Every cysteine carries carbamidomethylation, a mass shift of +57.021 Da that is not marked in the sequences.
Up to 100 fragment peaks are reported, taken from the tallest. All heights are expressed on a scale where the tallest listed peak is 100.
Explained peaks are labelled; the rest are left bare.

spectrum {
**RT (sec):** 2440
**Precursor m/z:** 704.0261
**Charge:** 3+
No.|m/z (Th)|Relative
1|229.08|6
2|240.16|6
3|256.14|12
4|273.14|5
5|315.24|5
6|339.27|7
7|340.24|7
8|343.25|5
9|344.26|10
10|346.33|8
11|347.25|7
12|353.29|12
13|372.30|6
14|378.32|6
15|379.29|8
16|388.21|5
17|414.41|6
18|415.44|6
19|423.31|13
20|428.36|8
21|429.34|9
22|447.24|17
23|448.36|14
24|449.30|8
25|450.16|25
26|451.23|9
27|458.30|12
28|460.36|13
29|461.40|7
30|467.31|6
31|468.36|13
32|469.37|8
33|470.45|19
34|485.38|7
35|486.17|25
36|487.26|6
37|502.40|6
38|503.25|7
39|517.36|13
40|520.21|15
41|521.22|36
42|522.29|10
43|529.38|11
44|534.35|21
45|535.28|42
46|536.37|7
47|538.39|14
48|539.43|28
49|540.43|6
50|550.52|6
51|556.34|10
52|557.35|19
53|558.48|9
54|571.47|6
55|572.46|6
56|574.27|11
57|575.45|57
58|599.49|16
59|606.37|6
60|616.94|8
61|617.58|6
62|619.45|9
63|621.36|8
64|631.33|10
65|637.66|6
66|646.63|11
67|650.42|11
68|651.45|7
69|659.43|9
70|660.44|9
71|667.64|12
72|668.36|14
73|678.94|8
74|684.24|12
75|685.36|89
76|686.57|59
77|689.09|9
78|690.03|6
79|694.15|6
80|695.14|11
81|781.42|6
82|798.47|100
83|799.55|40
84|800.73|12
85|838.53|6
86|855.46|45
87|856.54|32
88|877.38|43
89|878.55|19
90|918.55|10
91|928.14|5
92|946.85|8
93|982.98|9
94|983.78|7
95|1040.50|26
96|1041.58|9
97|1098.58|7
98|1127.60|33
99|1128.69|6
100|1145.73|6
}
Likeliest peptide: unidentified
Precursor neutral mass: 2109.056 Da

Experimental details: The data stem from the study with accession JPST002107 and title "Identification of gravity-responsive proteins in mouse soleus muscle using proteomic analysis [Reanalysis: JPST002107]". The sample comes from Mus musculus. Experimental condition: strain: C57BL/6J; material: soleus muscle; treatment: spaceflight. Enzyme used for proteolysis: trypsin. The data come from LTQ Orbitrap Elite. Fragment masses are of low resolution, good to about 0.5 m/z.